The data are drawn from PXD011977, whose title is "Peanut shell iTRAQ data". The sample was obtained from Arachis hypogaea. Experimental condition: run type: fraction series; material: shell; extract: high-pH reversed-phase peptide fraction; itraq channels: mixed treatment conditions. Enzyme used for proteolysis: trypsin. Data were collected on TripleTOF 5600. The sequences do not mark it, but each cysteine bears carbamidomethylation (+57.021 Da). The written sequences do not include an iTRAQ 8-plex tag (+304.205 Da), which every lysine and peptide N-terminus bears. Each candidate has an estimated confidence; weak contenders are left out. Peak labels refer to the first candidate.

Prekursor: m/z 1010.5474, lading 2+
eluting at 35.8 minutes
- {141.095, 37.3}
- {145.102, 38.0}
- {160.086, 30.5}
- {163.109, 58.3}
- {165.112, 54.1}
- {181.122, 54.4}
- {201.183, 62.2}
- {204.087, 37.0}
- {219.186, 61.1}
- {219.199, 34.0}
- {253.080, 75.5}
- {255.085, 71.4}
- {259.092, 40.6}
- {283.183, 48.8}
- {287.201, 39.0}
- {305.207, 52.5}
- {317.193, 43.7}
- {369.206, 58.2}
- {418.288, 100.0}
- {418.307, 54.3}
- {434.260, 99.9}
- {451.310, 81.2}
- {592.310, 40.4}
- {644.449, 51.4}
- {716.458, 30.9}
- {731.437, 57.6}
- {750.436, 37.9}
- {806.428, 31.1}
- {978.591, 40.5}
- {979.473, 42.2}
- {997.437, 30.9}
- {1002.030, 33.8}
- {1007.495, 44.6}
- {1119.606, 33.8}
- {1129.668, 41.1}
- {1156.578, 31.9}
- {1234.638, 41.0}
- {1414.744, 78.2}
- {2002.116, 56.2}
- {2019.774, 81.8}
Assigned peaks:
317.193 y(3)
434.260 b(1)
1119.606 b(7)
731.437 b(4)-H2O
1002.030 precursor-NH3++
Call: ETTIEQLNVELEAAR
Posterior probability: 0.60
Precursor neutral mass: 2019.080 Da